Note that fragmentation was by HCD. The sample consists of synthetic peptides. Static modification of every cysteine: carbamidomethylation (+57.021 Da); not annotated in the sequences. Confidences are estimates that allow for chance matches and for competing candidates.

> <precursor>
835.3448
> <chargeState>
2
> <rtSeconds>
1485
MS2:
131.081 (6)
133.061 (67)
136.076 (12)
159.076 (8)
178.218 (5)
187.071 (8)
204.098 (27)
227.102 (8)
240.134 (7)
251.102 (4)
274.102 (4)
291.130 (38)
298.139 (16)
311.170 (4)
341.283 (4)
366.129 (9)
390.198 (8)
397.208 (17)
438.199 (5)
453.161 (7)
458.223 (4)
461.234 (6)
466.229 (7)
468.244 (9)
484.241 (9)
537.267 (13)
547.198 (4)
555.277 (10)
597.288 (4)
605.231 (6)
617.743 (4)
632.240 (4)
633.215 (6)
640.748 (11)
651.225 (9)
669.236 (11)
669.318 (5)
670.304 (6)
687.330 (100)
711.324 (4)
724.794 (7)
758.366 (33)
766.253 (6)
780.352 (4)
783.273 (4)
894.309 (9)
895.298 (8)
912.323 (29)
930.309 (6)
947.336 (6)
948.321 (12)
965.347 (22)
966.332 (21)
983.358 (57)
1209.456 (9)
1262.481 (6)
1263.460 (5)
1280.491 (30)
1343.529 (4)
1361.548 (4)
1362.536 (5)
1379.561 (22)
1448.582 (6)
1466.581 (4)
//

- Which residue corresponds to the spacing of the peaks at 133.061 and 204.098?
  Gap: 71.037 | Match: alanine (A) | Residue mass: 71.037

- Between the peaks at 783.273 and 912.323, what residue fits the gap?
  The gap comes to 129.050. The residue that fits is glutamate (E), residue mass 129.043.

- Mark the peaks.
  687.330 (y7); 133.061 (y1); 983.358 (b9); 291.130 (y3); 758.366 (y8); 1280.491 (b12); 912.323 (b8); 204.098 (y2); 1379.561 (b13); 965.347 (b9-H2O); 966.332 (b9-NH3); 397.208 (internal-PEAV); 298.139 (internal-EAP); 136.076 (Y immonium); 669.236 (b6); 555.277 (internal-PEAVSA); 894.309 (b8-H2O); 651.225 (b6-H2O); 366.129 (b3); 484.241 (internal-PEAVS); 1209.456 (b11); 390.198 (y4); 895.298 (b8-NH3); 159.076 (internal-SA); 227.102 (internal-PE); 187.071 (y2-NH3); 453.161 (b4); 461.234 (y5); 670.304 (y7-NH3); 766.253 (b7-NH3); 1262.481 (b12-H2O); 131.081 (internal-SA-CO); 1448.582 (b14-H2O); 669.318 (y7-H2O); 1263.460 (b12-NH3); 1362.536 (b13-NH3); 274.102 (y3-NH3); 1361.548 (b13-H2O); 783.273 (b7); 1466.581 (b14); 251.102 (internal-YS)

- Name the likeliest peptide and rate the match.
  SDYSSENEAPEAVSAN
How sure: firm, 99%

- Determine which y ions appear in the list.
  y1, y2, y3, y4, y5, y7 and y8.

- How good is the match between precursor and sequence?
  Theoretical m/z = 835.3448, thus error = 0.0 ppm.

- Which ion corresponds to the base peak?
  m/z 687.330 is y7: the last 7 residues (PEAVSAN), charge 1+.

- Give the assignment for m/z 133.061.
  Assignment for m/z 133.061: y1, i.e. the last residue (N), charge 1+.